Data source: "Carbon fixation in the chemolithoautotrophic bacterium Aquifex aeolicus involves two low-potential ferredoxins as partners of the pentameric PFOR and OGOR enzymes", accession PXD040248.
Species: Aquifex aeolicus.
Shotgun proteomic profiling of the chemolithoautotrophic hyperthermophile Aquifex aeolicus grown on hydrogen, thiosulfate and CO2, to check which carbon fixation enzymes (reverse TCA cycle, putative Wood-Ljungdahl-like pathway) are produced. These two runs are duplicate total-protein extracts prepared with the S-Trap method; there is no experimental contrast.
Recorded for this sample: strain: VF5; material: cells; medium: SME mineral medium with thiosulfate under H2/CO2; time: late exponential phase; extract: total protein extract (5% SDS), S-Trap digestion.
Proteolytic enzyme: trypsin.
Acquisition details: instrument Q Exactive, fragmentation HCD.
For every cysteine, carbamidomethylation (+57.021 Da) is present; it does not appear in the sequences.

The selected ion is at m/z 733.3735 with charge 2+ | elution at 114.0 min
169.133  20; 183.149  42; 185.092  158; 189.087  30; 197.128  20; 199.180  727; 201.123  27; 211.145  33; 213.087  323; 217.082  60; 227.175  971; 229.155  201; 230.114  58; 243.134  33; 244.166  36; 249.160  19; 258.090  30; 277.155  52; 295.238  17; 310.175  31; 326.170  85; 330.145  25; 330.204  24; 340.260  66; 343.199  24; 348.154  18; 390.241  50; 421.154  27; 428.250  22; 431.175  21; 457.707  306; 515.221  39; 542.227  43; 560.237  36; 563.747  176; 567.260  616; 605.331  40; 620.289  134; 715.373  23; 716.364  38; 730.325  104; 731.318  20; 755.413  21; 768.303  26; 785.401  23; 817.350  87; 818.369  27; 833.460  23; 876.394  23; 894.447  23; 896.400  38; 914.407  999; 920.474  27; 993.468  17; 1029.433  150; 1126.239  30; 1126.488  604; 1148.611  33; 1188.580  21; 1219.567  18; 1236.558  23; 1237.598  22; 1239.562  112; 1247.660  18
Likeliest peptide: IILPDPSYPCYK
Probability correct: 0.99
PTMs: only the fixed ones
Theoretical neutral mass: 1464.7323 Da
Bonds covered: 8 of 11
Species: Aquifex aeolicus
Neutral mass: 1464.732 Da
Labelled peaks:
  310.175 y2
  567.260 y4
  730.325 y5
  817.350 y6
  914.407 y7
  457.707 y7²⁺
  1029.433 y8
  515.221 y8²⁺
  1126.488 y9
  563.747 y9²⁺
  1239.562 y10
  620.289 y10²⁺
  227.175 b2
  340.260 b3
  896.400 y7-H2O
  199.180 a2
  183.149 internal-LP-CO
  185.092 internal-PS
  211.145 internal-LP
  213.087 internal-PD
  258.090 internal-PC
  326.170 internal-LPD
  330.145 internal-PSY-H2O
  348.154 internal-PSY
  421.154 internal-YPC
  560.237 internal-PDPSY
  768.303 internal-PSYPCY